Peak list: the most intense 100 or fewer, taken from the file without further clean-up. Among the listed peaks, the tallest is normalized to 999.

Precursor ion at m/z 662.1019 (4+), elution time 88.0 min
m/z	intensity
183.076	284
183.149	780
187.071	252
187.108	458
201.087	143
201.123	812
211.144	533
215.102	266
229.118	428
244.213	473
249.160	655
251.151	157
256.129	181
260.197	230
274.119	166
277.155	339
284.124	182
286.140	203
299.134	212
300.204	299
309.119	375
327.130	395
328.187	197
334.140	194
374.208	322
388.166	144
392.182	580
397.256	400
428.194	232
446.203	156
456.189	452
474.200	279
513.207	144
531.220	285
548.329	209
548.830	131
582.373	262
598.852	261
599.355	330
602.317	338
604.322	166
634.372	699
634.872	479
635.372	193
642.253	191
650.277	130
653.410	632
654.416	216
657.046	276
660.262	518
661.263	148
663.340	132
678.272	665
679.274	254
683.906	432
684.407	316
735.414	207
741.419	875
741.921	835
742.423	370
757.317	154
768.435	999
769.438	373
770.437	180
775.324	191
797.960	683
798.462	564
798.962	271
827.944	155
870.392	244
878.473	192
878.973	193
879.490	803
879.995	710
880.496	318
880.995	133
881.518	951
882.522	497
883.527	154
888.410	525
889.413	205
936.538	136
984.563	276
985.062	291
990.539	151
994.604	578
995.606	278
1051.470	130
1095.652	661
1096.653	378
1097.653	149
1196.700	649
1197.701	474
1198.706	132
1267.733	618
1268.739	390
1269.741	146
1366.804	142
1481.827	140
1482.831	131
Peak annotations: 183.08 [b2-H2O]; 183.15 [internal PL-CO]; 187.07 [internal GE]; 187.11 [internal DV-CO]; 201.09 [b2]; 201.12 [internal LD-CO]; 211.14 [internal PL]; 215.10 [internal DV]; 229.12 [internal LD]; 249.16 [internal LY-CO]; 251.15 [internal HI]; 260.20 [y2]; 277.16 [internal LY]; 284.12 [internal GEP]; 286.14 [internal DVA]; 327.13 [b4-H2O]; 328.19 [internal LDV]; 334.14 [internal FGE]; 374.21 [internal PLY]; 392.18 [internal YLD]; 397.26 [y3]; 474.20 [b5-H2O]; 531.22 [b6-H2O]; 548.33 [y10 2+]; 548.83 [y10 2+ 13C]; 582.37 [y5]; 598.85 [y11 2+]; 599.36 [y11 2+ 13C]; 602.32 [internal PLYLD]; 634.37 [y12 2+]; 634.87 [y12 2+ 13C]; 635.37 [y12 2+ 13C2]; 650.28 [a7]; 653.41 [y6]; 654.42 [y6 13C]; 660.26 [b7-H2O]; 661.26 [b7-H2O 13C]; 678.27 [b7]; 679.27 [b7 13C]; 683.91 [y13 2+]; 684.41 [y13 2+ 13C]; 741.42 [y14 2+]; 741.92 [y14 2+ 13C]; 742.42 [y14 2+ 13C2]; 757.32 [b8-H2O]; 768.44 [y7]; 769.44 [y7 13C]; 770.44 [y7 13C2]; 775.32 [b8]; 797.96 [y15 2+]; 798.46 [y15 2+ 13C]; 798.96 [y15 2+ 13C2]; 870.39 [b9-H2O]; 879.49 [y16 2+]; 880.00 [y16 2+ 13C]; 880.50 [y16 2+ 13C2]; 881.00 [y16 2+ 13C3]; 881.52 [y8]; 882.52 [y8 13C]; 883.53 [y8 13C2]; 888.41 [b9]; 889.41 [b9 13C]; 984.56 [y18 2+]; 985.06 [y18 2+ 13C]; 994.60 [y9]; 995.61 [y9 13C]; 1051.47 [b10]; 1095.65 [y10]; 1096.65 [y10 13C]; 1097.65 [y10 13C2]; 1196.70 [y11]; 1197.70 [y11 13C]; 1198.71 [y11 13C2]; 1267.73 [y12]; 1268.74 [y12 13C]; 1269.74 [y12 13C2]; 1366.80 [y13]; 1481.83 [y14]; 1482.83 [y14 13C]
First choice: EAGSFGEPLYLDVATTLLDAGKHIK (high)
Elemental formula: C120H189N29O38
Calculated monoisotopic mass: 2644.3748 Da
Precursor error: +1.4 ppm
Intensity explained: 87%
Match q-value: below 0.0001
Source protein: pyruvate dehydrogenase (NADP(+)) (EHI_051060, C4LTX6)
Measured neutral mass: 2644.378 Da
Order not fixed by the main ion series: E1-A2, G3-E7, G21-K22, I24-K25

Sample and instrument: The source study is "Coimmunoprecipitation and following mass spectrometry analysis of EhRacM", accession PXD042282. This sample is of Entamoeba histolytica HM-1:IMSS origin. Conditions of this sample: strain: HM-1:IMSS; material: trophozoites; genotype: empty vector (pEhEx-HA mock); treatment: DSP crosslinking; medium: BIS medium; extract: anti-HA co-immunoprecipitation eluate. Enzyme used for proteolysis: trypsin. Mass spectrometer: Orbitrap Fusion Lumos.